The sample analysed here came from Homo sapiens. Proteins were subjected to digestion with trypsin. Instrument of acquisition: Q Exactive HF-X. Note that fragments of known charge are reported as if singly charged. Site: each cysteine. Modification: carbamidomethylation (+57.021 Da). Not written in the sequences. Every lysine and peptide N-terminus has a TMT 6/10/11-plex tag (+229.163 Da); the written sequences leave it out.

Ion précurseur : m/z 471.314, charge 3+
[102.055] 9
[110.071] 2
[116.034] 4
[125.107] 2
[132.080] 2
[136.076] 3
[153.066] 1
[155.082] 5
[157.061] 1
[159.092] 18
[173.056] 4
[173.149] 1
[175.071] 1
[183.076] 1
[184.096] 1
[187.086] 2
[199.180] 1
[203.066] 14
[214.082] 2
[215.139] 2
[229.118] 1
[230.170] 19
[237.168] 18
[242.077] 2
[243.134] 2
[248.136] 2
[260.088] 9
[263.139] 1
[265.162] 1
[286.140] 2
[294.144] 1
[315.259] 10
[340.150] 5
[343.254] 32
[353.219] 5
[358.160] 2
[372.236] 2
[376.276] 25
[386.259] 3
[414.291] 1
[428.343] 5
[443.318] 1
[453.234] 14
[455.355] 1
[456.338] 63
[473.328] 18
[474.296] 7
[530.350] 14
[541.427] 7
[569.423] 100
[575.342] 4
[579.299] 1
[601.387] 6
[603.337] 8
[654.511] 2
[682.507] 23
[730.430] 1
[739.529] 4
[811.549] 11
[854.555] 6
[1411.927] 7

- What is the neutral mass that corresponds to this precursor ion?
  1410.920 Da [(m/z − 1.00728) × 3].

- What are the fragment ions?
  y1 +K = 376.276 | y2 +P = 473.328 | y2^2 = 237.168 | y3 +G = 530.350 | y4 +A = 601.387 | y5 +E = 730.430 | b1 +I = 343.254 | b2 +L = 456.338 | b3 +L = 569.423 | b4 +L = 682.507 | b5 +E = 811.549 | a1 = 315.259 | a2 = 428.343 | a3 = 541.427 | a4 = 654.511 | p = 1411.927 | internal GP = 155.082 | internal LE-CO = 215.139 | internal LE = 243.134 | imm E = 102.055 | whole tag = 230.170

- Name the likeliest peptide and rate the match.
  ILLLEAGPK
Est. probability: 0.99
Alternatives: none close

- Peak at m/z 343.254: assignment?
  The peak at m/z 343.254 is assigned to b1, which represents the first residue (I), charge 1+.

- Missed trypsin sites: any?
  No site was missed.

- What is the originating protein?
  Ubiquinone biosynthesis monooxygenase COQ6, mitochondrial (COQ6, Q9Y2Z9), residues 65 to 73.

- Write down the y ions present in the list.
  y1, y2, y3, y4 and y5.